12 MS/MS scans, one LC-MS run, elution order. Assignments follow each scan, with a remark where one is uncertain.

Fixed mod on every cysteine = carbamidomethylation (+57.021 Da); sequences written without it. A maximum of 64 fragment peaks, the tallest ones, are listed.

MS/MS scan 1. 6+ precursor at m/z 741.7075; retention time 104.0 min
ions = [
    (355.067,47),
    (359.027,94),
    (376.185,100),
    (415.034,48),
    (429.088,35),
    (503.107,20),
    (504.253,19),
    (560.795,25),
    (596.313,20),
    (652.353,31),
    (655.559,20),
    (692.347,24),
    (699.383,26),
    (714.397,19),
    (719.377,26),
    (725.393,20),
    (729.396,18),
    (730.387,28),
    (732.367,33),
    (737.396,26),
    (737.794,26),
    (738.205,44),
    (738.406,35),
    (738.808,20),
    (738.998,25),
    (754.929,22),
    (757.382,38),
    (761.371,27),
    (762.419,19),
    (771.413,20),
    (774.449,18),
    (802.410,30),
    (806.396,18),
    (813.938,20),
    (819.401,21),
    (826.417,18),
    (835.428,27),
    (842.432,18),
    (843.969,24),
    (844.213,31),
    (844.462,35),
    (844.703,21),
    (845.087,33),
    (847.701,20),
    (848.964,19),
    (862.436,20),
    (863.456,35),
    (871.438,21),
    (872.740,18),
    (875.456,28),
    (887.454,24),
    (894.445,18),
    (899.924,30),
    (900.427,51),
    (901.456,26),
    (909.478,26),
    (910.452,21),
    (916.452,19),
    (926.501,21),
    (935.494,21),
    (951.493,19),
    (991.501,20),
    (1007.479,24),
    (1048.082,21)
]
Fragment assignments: 652.353 = y11(2+), 692.347 = b18(3+), 732.367 = y12(2+), 738.406 = b7-18, 757.382 = y6, 899.924 = y15(2+), 900.427 = y15(2+) M+1, 901.456 = b24(3+)
Shortlist: {"TQLVSNLKKEGSSHNWQHITDQIGMFCFTGLKPEQVER with an M+2 precursor": "low, 45%", "TQLVSNLKKEGSSHN[Deamidated]WQHITDQIGMFCFTGLKPEQVER with an M+1 precursor": "very low, 5%", "another sequence or form": "low, 50%"}
The extra dalton could be deamidation or an isotope peak.

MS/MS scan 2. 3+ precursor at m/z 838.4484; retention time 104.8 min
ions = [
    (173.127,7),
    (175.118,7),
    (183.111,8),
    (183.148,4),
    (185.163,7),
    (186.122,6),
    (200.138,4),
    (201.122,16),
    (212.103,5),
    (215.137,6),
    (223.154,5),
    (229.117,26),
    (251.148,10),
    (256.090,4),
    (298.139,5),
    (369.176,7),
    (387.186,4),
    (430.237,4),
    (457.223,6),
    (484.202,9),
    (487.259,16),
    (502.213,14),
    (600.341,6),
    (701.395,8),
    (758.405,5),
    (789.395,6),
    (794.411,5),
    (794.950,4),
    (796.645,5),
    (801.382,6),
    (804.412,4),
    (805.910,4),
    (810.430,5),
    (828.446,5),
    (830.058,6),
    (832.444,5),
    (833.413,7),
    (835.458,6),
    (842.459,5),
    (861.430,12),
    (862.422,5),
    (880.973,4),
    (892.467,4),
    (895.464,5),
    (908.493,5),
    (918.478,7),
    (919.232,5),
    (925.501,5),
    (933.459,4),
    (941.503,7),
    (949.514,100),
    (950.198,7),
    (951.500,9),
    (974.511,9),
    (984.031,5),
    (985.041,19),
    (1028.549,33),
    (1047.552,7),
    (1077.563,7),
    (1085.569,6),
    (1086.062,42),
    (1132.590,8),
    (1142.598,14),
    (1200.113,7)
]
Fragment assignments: 175.118 = y1, 201.122 = a2, 215.137 = internal IT, 229.117 = b2, 387.186 = internal IDSA, 430.237 = y4, 457.223 = b4, 487.259 = y5, 600.341 = y6, 701.395 = y7, 758.405 = y14(2+), 832.444 = parent-17(3+), 835.458 = y16-18(2+), 861.430 = y8, 892.467 = y17-17(2+), 949.514 = y18(2+), 974.511 = y9, 985.041 = y19(2+), 1028.549 = y20(2+), 1077.563 = y21-17(2+), 1086.062 = y21(2+), 1142.598 = y22(2+), 1200.113 = y23(2+)
Shortlist: {"LDIDSAPITARNTGIICTIGPASR with an M+1 precursor": "high, 99%"}

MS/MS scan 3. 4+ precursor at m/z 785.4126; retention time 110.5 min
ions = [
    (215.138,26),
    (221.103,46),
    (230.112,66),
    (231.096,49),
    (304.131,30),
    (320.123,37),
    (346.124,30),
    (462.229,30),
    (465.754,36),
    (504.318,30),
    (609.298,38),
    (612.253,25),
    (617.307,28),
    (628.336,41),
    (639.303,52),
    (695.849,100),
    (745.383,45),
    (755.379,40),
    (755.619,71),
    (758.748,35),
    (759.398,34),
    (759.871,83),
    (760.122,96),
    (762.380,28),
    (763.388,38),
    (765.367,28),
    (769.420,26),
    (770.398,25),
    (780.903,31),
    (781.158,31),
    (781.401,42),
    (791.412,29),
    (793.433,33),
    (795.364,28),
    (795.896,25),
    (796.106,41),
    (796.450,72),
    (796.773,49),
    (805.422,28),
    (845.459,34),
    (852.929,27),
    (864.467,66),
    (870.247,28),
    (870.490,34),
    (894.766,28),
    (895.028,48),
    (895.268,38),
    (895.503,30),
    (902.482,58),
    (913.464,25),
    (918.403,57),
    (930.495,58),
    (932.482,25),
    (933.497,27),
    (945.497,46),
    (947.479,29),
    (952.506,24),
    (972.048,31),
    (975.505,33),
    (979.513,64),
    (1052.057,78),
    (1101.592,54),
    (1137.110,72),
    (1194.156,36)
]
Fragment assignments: 304.131 = b3, 320.123 = internal DGF, 346.124 = internal TED, 465.754 = y8(2+), 504.318 = y4, 780.903 = parent-17(4+), 781.158 = parent-17(4+) M+1, 793.433 = y7, 796.106 = y22(3+), 902.482 = y25(3+), 913.464 = y8-17, 918.403 = b9-18, 930.495 = y8, 945.497 = y26(3+), 972.048 = y18(2+), 1052.057 = y19(2+), 1101.592 = y20(2+), 1137.110 = y21(2+)
Shortlist: {"AMTEDGFLAVCSEAKGLVSLKHSTTPFLK with an M+1 precursor": "fairly high, 90%"}

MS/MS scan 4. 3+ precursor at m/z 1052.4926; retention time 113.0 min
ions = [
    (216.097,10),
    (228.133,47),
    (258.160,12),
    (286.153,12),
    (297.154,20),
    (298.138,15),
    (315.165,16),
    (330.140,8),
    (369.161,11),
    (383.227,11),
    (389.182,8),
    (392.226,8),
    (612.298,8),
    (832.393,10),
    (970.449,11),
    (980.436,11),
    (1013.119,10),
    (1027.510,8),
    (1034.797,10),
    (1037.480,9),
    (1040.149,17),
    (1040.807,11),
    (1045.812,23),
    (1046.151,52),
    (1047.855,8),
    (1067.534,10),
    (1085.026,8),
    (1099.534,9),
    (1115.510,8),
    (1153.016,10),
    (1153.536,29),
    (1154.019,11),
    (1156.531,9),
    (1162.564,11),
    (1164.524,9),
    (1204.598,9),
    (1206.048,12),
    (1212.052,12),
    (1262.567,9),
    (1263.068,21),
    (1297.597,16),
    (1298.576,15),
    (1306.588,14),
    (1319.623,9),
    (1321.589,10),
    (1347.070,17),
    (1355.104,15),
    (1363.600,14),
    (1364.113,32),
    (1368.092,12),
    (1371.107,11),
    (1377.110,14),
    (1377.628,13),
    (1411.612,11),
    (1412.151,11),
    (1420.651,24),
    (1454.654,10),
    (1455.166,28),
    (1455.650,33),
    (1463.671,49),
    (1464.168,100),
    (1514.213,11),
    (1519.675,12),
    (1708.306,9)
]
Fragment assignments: none made
Shortlist: unidentified

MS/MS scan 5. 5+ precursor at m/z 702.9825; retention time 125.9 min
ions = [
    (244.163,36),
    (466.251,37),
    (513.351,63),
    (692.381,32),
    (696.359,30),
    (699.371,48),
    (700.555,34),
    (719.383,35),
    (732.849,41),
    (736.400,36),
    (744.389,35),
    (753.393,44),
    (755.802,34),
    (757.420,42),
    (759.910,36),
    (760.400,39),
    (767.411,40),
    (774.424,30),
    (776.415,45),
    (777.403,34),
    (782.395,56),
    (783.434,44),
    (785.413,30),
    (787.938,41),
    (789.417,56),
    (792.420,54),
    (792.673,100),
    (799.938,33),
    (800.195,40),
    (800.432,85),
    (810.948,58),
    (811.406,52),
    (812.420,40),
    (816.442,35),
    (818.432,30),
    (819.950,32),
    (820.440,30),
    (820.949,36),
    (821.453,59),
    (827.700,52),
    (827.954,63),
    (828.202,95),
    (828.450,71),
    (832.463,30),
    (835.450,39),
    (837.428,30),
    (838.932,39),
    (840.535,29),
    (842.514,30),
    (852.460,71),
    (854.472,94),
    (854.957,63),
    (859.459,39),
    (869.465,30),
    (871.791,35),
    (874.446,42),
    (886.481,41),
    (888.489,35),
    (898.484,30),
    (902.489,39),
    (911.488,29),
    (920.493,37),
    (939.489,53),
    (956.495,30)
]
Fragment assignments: 244.163 = y2, 513.351 = y4, 699.371 = parent-17(5+), 810.948 = y15(2+), 840.535 = y7, 852.460 = b16(2+), 854.472 = y16(2+)
Shortlist: {"NAQAMADALLKRGYSLVSGGTDTHLVLVDLRPK with an M+1 precursor": "low, 45%", "N[Deamidated]AQAMADALLKRGYSLVSGGTDTHLVLVDLRPK": "very low, 10%", "NAQ[Deamidated]AMADALLKRGYSLVSGGTDTHLVLVDLRPK": "very low, 5%", "another sequence or form": "low, 40%"}
The extra dalton could be deamidation or an isotope peak.

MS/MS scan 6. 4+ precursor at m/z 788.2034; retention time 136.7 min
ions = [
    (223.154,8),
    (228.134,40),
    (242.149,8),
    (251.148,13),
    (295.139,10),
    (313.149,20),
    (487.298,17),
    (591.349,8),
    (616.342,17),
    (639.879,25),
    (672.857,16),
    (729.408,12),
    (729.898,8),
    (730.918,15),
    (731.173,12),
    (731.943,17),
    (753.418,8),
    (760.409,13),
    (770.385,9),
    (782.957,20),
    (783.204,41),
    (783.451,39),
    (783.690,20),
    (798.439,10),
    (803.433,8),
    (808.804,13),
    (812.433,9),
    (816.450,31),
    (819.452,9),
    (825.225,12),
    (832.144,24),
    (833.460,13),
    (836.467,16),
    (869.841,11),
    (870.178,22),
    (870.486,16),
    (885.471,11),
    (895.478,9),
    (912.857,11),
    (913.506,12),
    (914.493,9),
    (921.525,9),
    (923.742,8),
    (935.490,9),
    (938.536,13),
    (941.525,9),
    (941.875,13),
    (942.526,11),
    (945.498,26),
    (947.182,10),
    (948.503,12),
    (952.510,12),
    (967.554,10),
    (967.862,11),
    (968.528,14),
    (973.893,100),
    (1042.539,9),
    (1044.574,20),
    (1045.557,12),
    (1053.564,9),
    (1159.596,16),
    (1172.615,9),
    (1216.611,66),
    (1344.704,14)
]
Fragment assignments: 228.134 = b2, 242.149 = internal QI, 295.139 = internal PSQ-18, 313.149 = internal PSQ, 487.298 = y4, 616.342 = y5, 672.857 = y12(2+), 729.408 = y13(2+), 782.957 = parent-18(4+), 783.204 = parent-17(4+), 783.451 = parent-17(4+) M+1, 798.439 = y7-18, 816.450 = y7, 832.144 = y23(3+), 869.841 = y24(3+), 870.178 = y24(3+) M+1, 941.525 = y26(3+), 945.498 = y8, 968.528 = y18-18(2+), 973.893 = y27(3+), 1044.574 = y9, 1159.596 = y10, 1216.611 = y11, 1344.704 = y12
Shortlist: {"QVPSQIAVTRLIQALALKGDVESIEAIQR with an M+3 precursor": "medium, 65%", "QVPSQ[Deamidated]IAVTRLIQALALKGDVESIEAIQR with an M+2 precursor": "very low, 10%", "QVPSQIAVTRLIQ[Deamidated]ALALKGDVESIEAIQR with an M+2 precursor": "very low, 10%", "another sequence or form": "very low, 15%"}
The extra dalton could be deamidation or an isotope peak.

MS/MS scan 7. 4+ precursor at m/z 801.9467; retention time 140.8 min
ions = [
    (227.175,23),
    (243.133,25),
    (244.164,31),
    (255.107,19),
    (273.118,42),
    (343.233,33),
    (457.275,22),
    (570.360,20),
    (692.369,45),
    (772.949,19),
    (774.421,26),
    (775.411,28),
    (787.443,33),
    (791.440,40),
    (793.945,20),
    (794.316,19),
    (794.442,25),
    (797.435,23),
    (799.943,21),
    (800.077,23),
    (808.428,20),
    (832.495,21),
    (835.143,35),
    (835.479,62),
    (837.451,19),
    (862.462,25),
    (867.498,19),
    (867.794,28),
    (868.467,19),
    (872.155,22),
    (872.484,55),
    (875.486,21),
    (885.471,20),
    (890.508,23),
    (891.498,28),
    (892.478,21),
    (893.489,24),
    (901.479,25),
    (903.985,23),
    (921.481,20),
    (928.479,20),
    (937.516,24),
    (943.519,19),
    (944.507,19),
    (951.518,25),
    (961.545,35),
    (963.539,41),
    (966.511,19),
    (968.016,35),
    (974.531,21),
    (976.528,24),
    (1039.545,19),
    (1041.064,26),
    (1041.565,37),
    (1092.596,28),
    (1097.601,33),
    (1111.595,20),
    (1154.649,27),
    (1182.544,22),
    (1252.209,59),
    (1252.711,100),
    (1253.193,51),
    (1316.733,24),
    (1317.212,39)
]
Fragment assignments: 255.107 = internal GNT-18, 273.118 = internal GNT, 343.233 = y3, 457.275 = y4, 570.360 = y5, 791.440 = b22(3+), 797.435 = parent-17(4+), 832.495 = y7, 835.143 = y22(3+), 835.479 = y22(3+) M+1, 963.539 = y8, 1041.064 = y18(2+), 1041.565 = y18(2+) M+1, 1097.601 = y19(2+), 1252.209 = y22(2+), 1252.711 = b12-18, 1316.733 = y23(2+)
Shortlist: {"SVGNTIEPVILFQKMGVGKLEMYVLNPVK with an M+1 precursor": "medium, 80%", "SVGN[Deamidated]TIEPVILFQKMGVGKLEMYVLNPVK": "very low, 5%"}
The extra dalton could be deamidation or an isotope peak.

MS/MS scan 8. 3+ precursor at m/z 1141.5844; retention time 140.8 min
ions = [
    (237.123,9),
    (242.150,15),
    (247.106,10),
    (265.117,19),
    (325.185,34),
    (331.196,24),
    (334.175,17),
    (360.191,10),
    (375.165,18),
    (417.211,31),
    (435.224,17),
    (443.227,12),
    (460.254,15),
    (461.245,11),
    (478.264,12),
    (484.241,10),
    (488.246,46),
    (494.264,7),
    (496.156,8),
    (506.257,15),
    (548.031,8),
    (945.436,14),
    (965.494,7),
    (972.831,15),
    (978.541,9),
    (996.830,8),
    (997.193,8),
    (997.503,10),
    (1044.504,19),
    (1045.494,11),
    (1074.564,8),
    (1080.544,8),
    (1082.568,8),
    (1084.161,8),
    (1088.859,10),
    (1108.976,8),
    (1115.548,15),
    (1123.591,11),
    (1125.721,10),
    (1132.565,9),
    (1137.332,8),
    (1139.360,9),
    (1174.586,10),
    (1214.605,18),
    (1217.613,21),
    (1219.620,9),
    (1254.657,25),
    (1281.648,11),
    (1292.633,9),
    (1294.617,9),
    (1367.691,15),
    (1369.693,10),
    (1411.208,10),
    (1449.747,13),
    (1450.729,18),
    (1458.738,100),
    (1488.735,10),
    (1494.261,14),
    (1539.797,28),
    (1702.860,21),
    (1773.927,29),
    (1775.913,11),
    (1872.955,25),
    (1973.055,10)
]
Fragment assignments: 237.123 = internal YT-28, 247.106 = internal YT-18, 265.117 = internal YT, 331.196 = y3, 334.175 = b3, 360.191 = internal VYP, 375.165 = internal TCL, 417.211 = b4-18, 435.224 = b4, 478.264 = a5, 484.241 = internal PSGLE, 488.246 = b5-18, 494.264 = y4, 506.257 = b5, 978.541 = y8, 1123.591 = y9-18, 1281.648 = y22(2+), 1369.693 = y11, 1449.747 = y26-18(2+), 1458.738 = y26(2+), 1494.261 = y27(2+), 1539.797 = y13, 1702.860 = y14, 1773.927 = y15, 1872.955 = y16
Shortlist: {"GIYTAPSGLESTCLVVAYGLDIYQTRVYPSK with an M+1 precursor": "fairly high, 90%"}

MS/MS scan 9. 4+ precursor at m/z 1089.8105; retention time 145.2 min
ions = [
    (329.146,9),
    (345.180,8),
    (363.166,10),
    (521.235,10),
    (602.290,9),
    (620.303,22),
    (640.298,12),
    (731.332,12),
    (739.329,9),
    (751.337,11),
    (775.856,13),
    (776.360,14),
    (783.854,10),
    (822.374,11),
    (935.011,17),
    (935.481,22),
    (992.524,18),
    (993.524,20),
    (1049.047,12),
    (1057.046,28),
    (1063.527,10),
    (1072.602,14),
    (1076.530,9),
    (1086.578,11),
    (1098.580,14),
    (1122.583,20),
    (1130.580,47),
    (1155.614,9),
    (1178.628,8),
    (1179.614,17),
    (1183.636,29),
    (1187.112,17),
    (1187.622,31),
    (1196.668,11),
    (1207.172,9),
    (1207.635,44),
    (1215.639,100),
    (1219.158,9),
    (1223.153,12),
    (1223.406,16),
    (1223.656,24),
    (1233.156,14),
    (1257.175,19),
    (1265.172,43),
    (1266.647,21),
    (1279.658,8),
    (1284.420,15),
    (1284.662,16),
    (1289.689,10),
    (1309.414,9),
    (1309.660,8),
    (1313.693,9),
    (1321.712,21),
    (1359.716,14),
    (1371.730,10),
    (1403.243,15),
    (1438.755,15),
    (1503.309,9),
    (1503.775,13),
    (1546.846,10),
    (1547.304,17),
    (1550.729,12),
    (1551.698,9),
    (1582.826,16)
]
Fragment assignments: 329.146 = internal QEA, 363.166 = b3, 521.235 = b5, 602.290 = b6-18, 620.303 = b6, 751.337 = b7, 822.374 = b8, 935.011 = y16(2+), 935.481 = b9, 992.524 = y17(2+), 1057.046 = y18(2+), 1063.527 = b10, 1098.580 = y19-64(2+), 1130.580 = y19(2+), 1178.628 = y31(3+), 1183.636 = y21-64(2+), 1187.112 = y20(2+), 1187.622 = y20(2+) M+1, 1215.639 = y21(2+), 1265.172 = y22(2+), 1284.662 = b35(3+), 1321.712 = y23(2+), 1403.243 = y24(2+), 1438.755 = y25(2+), 1503.309 = y26(2+), 1550.729 = b15
Shortlist: {"FQSSAVMALQEASEAYLVGLFEDTNLCAIHAKRVTIM[Oxidation]PK with an M+1 precursor": "fairly high, 95%"}

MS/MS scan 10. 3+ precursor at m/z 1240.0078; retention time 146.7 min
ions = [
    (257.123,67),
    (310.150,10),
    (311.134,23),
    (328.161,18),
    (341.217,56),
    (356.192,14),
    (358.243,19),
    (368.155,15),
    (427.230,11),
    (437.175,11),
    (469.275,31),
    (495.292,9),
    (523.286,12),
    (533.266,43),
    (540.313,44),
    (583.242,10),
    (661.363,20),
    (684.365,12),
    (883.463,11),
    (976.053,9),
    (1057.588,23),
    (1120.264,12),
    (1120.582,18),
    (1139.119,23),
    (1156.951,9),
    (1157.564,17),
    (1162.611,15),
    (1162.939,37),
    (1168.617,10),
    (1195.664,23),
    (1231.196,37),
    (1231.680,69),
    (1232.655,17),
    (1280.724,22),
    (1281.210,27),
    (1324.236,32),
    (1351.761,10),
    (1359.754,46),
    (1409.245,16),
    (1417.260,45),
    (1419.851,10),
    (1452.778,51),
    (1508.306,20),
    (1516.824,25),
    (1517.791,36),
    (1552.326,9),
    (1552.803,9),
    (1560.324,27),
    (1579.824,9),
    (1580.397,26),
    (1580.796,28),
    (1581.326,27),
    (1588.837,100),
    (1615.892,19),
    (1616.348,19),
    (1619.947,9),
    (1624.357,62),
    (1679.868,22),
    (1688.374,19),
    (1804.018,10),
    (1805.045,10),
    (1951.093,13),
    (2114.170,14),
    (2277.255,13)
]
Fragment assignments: 257.123 = internal QQ, 328.161 = internal QQA, 341.217 = b3, 356.192 = internal VQQ, 427.230 = internal VQQA, 469.275 = b4, 523.286 = b5-17, 533.266 = y5, 540.313 = b5, 661.363 = y6, 684.365 = b7, 883.463 = b9, 976.053 = y17(2+), 1057.588 = y18(2+), 1139.119 = y19(2+), 1168.617 = y32(3+), 1195.664 = y20(2+), 1280.724 = y22(2+), 1324.236 = y23(2+), 1359.754 = y24(2+), 1417.260 = y25(2+), 1452.778 = y26(2+), 1508.306 = y27-17(2+), 1516.824 = y27(2+), 1560.324 = y28(2+), 1579.824 = y29-18(2+), 1588.837 = y29(2+), 1624.357 = y30(2+), 1679.868 = y31-17(2+), 1688.374 = y31(2+), 1804.018 = y16, 1951.093 = y17, 2114.170 = y18, 2277.255 = y19
Shortlist: {"LVQQAGSQADASVALYYFNASLYLLRVLKGNTNK with an M+2 precursor": "high, 99%"}

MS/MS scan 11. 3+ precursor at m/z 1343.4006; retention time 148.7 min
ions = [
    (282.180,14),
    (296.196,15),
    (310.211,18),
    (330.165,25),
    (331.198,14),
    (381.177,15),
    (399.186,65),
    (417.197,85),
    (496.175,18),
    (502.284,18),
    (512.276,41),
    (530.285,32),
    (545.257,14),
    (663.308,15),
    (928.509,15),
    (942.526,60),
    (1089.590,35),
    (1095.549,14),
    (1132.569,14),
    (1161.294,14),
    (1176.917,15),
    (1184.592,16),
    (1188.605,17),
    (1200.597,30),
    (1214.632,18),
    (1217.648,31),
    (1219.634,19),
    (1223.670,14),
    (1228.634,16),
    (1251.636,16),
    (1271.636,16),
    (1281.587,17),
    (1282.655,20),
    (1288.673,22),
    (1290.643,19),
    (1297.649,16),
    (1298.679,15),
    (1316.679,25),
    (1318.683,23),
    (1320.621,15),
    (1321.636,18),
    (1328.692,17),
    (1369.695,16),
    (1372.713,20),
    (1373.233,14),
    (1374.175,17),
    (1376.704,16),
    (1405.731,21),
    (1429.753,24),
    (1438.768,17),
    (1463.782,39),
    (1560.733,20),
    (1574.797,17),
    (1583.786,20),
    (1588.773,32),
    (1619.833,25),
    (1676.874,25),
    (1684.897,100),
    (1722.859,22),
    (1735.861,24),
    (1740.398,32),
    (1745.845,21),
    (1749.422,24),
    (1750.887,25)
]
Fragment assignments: 330.165 = internal LSE, 331.198 = y3, 399.186 = b4-18, 417.197 = b4, 502.284 = a5, 512.276 = b5-18, 530.285 = b5, 928.509 = b17-18(2+), 942.526 = y10, 1089.590 = y11, 1217.648 = y12, 1223.670 = b22-18(2+), 1372.713 = y25(2+), 1463.782 = y14, 1684.897 = y31(2+), 1740.398 = y32-17(2+)
Shortlist: {"SLSEIQPGMLLIGFVKCIKEYGVFVQFPSGLSGLSPK with an M+2 precursor": "medium, 65%", "SLSEIQ[Deamidated]PGMLLIGFVKCIKEYGVFVQFPSGLSGLSPK with an M+1 precursor": "very low, 25%"}
The extra dalton could be deamidation or an isotope peak.

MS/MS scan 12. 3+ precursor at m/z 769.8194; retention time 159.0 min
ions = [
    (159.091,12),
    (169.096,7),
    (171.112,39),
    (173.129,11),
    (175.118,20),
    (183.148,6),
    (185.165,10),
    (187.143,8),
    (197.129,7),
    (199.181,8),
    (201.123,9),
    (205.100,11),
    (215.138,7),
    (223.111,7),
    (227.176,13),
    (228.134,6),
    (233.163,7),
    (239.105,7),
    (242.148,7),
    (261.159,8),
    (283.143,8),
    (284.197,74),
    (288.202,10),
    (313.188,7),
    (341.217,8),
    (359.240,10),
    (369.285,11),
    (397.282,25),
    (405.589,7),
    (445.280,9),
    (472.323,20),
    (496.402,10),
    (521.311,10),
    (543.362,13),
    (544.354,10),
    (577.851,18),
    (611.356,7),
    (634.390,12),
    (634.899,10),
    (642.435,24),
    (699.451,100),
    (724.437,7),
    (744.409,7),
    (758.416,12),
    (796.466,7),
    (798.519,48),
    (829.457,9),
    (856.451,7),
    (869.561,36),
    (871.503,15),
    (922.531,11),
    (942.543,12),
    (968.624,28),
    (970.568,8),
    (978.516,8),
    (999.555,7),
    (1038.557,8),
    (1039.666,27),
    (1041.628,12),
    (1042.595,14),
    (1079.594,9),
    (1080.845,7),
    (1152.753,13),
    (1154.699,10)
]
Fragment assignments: 171.112 = b2, 175.118 = y1, 199.181 = internal LL-28, 227.176 = internal LL, 228.134 = internal AVG, 233.163 = internal LF-28, 242.148 = internal AAV, 261.159 = internal LF, 284.197 = b3, 288.202 = y2, 313.188 = internal AAAV, 341.217 = internal AVAV, 359.240 = y3, 369.285 = a4, 397.282 = b4, 472.323 = y4, 543.362 = y5, 544.354 = b5, 642.435 = y6, 699.451 = y7, 798.519 = y8, 869.561 = y9, 871.503 = b10, 968.624 = y10, 970.568 = b11, 1039.666 = y11, 1041.628 = b12, 1152.753 = y12, 1154.699 = b13
Shortlist: {"AVLLFGGAAAVAILAVAVGVALALR with an M+1 precursor": "high, 99%"}

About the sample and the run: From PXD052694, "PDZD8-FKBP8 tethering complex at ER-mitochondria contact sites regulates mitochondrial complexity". Biological source: Mus musculus. Proximity labeling with TurboID knocked into the endogenous Pdzd8 locus of mouse Neuro2a cells was used to identify proteins near PDZD8 at ER-mitochondria contact sites. Cells were labeled with biotin and biotinylated peptides were enriched and identified by LC-MS/MS. Conditions of this sample: strain: Neuro2a; material: cells; genotype: Pdzd8-V5-TurboID knock-in; treatment: biotin; dose: 50 µM; time: 30 min; medium: DMEM complete; extract: streptavidin-enriched biotinylated peptides. Enzymatic digestion was performed using trypsin. Data were collected on Q Exactive.